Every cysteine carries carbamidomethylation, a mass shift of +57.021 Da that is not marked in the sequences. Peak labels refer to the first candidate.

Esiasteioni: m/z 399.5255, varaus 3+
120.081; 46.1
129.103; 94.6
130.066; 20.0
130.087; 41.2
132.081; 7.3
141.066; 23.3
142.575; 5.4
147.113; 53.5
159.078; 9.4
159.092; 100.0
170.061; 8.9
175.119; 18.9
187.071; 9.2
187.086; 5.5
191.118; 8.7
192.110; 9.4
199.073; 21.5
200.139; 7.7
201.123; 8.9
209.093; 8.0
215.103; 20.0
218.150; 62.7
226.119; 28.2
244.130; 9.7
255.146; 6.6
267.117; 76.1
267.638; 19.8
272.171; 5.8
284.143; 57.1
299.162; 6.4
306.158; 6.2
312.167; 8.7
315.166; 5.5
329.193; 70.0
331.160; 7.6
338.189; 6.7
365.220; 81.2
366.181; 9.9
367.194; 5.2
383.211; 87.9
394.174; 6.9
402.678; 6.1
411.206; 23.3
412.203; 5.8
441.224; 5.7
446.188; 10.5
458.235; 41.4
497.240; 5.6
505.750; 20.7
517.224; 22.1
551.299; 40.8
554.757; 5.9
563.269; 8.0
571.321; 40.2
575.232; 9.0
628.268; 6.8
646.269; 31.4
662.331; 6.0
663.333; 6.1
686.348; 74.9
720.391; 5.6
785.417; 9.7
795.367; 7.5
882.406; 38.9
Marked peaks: [(159.092, "Imm-W"), (129.103, "y1-H2O"), (365.220, "y3"), (218.150, "y2"), (147.113, "y1"), (120.081, "Imm-F"), (130.087, "y1-NH3"), (551.299, "y4"), (882.406, "y7"), (646.269, "b6"), (517.224, "b5"), (505.750, "y8++"), (267.638, "y4-NH3++"), (446.188, "internal DKSD"), (244.130, "internal DK"), (159.078, "a2"), (187.071, "b2"), (201.123, "y2-NH3"), (563.269, "y9++"), (200.139, "y2-H2O"), (331.160, "internal DKS"), (795.367, "y6"), (628.268, "b6-H2O"), (662.331, "y5-H2O"), (554.757, "y9-NH3++"), (497.240, "y8-NH3++"), (315.166, "b3")]
Suggested sequence: ADKSDEWFAK, probability 0.99
Molecular formula: C54H77N13O18; Matched intensity: 50%; Protein: Glyoxalase domain-containing protein 4 (GLOD4, Q9HC38); Location: 296-305; Stretches of unproven order: none

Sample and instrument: The sample was taken from Homo sapiens. For these spectra the fragmentation method was HCD.